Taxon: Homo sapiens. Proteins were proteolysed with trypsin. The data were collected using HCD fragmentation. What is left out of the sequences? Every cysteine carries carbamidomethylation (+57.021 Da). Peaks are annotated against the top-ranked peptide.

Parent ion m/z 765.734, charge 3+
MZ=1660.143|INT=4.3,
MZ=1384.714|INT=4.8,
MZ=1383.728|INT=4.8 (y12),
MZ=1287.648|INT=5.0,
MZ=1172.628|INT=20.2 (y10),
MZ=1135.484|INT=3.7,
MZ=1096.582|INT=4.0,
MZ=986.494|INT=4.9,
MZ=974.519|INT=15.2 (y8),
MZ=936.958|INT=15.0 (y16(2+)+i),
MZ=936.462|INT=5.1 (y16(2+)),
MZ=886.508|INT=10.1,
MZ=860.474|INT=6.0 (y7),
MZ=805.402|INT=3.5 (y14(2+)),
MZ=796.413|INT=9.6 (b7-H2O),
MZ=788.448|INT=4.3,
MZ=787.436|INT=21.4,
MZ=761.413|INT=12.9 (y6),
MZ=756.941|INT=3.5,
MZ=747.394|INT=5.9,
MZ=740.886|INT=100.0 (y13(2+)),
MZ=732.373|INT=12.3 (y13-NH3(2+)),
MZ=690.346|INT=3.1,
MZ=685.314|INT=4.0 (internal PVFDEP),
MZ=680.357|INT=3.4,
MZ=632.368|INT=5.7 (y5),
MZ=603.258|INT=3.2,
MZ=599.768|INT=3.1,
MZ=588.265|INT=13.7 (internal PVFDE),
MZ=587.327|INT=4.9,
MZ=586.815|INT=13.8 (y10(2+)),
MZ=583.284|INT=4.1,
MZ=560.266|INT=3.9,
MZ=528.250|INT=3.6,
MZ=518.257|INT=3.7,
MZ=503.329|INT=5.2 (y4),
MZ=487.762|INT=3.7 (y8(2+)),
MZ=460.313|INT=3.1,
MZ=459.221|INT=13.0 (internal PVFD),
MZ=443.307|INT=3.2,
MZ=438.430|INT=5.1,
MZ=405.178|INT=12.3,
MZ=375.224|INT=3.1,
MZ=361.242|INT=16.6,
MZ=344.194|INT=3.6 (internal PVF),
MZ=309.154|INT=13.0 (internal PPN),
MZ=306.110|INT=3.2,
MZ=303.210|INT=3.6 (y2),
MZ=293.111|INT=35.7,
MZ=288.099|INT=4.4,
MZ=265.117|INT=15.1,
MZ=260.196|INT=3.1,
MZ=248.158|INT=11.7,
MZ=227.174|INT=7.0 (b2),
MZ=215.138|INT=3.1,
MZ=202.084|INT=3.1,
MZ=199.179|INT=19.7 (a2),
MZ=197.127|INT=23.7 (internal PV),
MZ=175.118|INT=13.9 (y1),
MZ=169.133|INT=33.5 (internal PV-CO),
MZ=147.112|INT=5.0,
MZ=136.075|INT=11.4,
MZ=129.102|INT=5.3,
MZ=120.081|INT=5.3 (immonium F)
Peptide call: ILPVFDEPPNPTNVEESLKR at M+1
Conf.: very likely
PTMs: none
Elemental formula: C103H164N26O33
Share of listed intensity explained: 61%
Cleavages seen: 13 of 19
Protein match: Tropomodulin-3 (TMOD3, Q9NYL9)
Residues: 173-192
Protein's organism: Homo sapiens
Precursor neutral mass: 2294.180 Da (M+1 peak)
Order not shown by the fragments: P3-V4, F5-D6, P9-N10, P11-T12, S17-L18